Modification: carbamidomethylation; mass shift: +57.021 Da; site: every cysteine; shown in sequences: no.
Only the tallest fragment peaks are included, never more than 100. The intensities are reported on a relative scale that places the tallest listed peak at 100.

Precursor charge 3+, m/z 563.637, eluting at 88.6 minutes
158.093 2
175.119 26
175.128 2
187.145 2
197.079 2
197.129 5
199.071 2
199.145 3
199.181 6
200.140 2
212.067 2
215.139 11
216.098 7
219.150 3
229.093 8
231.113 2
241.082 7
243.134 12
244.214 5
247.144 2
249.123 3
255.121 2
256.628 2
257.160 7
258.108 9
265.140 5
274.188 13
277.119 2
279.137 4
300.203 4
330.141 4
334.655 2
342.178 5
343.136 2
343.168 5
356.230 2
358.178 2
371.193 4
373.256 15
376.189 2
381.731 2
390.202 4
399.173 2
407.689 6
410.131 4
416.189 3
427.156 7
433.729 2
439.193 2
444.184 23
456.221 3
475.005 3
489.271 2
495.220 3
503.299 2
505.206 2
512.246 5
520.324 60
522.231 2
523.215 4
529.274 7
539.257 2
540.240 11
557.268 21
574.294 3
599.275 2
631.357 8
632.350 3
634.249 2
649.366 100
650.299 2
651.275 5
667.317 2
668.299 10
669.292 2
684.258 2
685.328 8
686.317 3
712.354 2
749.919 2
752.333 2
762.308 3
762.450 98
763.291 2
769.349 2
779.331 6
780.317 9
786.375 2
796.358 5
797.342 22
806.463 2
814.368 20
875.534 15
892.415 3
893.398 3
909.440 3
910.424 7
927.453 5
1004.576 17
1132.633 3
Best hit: TNNNIQEIIEFVVR, probability 99%
PTMs: none; Formula: C74H121N21O24; Monoisotopic mass: 1687.8893 Da; Bonds covered: 12 of 13; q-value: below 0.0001; From protein: Rab family GTPase (EHI_024680, A0A8U0WPH8); Organism: Entamoeba histolytica; Order not shown by the fragments: T1-N2
Peak annotations: 158.093 y1-NH3; 175.119 y1; 199.071 b2-NH3; 199.145 int VV; 215.139 int EI-CO; 216.098 b2; 219.150 int FV-CO; 229.093 int NN; 243.134 int EI; 247.144 int FV; 249.123 int EF-CO; 257.160 y2-NH3; 258.108 int QE; 274.188 y2; 277.119 int EF; 330.141 b3; 342.178 int NNI; 343.136 int NNN; 356.230 y3-NH3; 358.178 int EFV-H2O; 371.193 int IQE; 373.256 y3; 376.189 int EFV; 381.731 y6^2; 390.202 int IEF; 416.189 a4; 427.156 b4-NH3; 444.184 b4; 456.221 int NNNI; 489.271 int IEFV; 503.299 y4-NH3; 520.324 y4; 529.274 a5; 539.257 b5-H2O; 540.240 b5-NH3; 557.268 b5; 631.357 y5-H2O; 649.366 y5; 667.317 b6-H2O; 668.299 b6-NH3; 685.328 b6; 762.450 y6; 786.375 a7; 796.358 b7-H2O; 797.342 b7-NH3; 814.368 b7; 875.534 y7; 909.440 b8-H2O; 910.424 b8-NH3; 927.453 b8; 1004.576 y8; 1132.633 y9

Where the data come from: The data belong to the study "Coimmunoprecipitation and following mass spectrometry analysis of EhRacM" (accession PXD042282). The sample is from Entamoeba histolytica HM-1:IMSS. The sample: strain: HM-1:IMSS; material: trophozoites; genotype: empty vector (pEhEx-HA mock); treatment: DSP crosslinking; medium: BIS medium; extract: anti-HA co-immunoprecipitation eluate. Enzyme used for proteolysis: trypsin. The instrument in this experiment was Orbitrap Fusion Lumos.